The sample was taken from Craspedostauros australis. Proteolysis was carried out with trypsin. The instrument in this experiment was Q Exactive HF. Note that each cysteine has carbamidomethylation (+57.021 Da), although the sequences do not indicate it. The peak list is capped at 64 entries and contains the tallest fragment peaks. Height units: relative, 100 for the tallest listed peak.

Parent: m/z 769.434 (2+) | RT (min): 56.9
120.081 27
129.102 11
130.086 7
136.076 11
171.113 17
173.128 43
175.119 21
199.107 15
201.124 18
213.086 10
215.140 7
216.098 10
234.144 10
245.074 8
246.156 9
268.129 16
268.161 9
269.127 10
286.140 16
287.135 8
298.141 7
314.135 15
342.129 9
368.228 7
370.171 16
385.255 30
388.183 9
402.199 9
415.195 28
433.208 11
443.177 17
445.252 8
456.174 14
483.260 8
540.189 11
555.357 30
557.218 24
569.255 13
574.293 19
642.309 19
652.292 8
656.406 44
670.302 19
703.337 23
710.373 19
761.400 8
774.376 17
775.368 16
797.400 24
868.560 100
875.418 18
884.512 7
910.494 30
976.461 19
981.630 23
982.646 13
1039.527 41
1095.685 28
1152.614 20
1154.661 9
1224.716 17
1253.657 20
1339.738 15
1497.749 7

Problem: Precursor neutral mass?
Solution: 1536.853 Da, calculated as (m/z − 1.00728) × 2.

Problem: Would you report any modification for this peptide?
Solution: No modification to report.

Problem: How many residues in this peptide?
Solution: It has 14 residues.

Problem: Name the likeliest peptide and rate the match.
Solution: TPDENIVLTGLPIR, probability 99%

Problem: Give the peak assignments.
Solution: 171.113 (a2) | 175.119 (y1) | 199.107 (b2) | 213.086 (int PD) | 215.140 (int LT) | 245.074 (int DE) | 286.140 (a3) | 314.135 (b3) | 342.129 (int PDE) | 368.228 (y3-NH3) | 385.255 (y3) | 443.177 (b4) | 456.174 (int PDEN) | 540.189 (b5-NH3) | 555.357 (y5) | 557.218 (b5) | 569.255 (int PDENI) | 642.309 (a6) | 652.292 (b6-H2O) | 656.406 (y6) | 670.302 (b6) | 868.560 (y8) | 981.630 (y9) | 1095.685 (y10) | 1224.716 (y11) | 1339.738 (y12)

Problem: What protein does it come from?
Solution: monogalactosyldiacylglycerol synthase (CAUS1442_LOCUS9146, A0A7R9ZP74), residues 86 to 99 (shared; other genes: 1).